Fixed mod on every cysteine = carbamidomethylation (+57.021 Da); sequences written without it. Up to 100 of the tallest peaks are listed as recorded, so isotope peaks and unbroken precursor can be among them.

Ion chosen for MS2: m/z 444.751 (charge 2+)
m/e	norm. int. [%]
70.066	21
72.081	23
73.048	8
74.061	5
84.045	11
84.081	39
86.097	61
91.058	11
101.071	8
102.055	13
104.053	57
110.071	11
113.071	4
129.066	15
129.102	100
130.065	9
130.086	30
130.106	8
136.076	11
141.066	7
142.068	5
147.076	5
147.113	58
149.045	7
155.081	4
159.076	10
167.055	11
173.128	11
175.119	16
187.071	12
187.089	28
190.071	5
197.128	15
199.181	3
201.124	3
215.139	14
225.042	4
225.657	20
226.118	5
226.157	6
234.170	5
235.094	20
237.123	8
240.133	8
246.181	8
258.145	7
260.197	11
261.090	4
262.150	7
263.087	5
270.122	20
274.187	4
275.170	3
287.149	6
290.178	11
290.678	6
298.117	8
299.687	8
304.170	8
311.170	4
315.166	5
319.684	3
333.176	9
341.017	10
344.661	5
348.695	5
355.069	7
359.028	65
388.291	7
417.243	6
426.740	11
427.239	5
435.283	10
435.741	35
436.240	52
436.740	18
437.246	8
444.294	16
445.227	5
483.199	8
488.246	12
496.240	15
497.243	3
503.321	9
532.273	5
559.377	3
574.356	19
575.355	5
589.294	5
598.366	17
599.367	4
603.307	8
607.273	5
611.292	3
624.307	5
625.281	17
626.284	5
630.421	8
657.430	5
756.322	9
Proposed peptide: QWADKIK (firm, 98%)
Theoretical neutral mass: 887.4865 Da
Share of listed intensity explained: 39%
Cleavages seen: 5 of 6
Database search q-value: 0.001
Neutral mass: 887.487 Da
Assignments:
m/z 147.113: y(1)
m/z 260.197: y(2)
m/z 388.291: y(3)
m/z 503.321: y(4)
m/z 574.356: y(5)
m/z 129.102: y(1)-18
m/z 130.086: y(1)-17
m/z 298.117: b(2)-17
m/z 483.199: b(4)-18
m/z 611.292: b(5)-18
m/z 101.071: a(1)
m/z 287.149: a(2)
m/z 435.741: prec-18^2
m/z 436.240: prec-17^2
m/z 315.166: int(ADK)
m/z 84.045: immonium Q-17
m/z 84.081: immonium K-17
m/z 86.097: immonium L/I
m/z 130.106: y(1)-18 isotope
m/z 436.740: prec-17^2 isotope
m/z 437.246: prec-17^2 2nd isotope
m/z 575.355: y(5) isotope
Likely also present: MMEYGEK [z=2] - b(2) 263.087, y(3) 333.176, y(4) 496.240, y(5) 625.281, y(6) 756.322

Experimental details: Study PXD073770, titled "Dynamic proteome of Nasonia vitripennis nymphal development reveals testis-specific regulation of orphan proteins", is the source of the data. The sample originates from Nasonia vitripennis. The digestion used trypsin. Analysis was carried out on Q Exactive HF.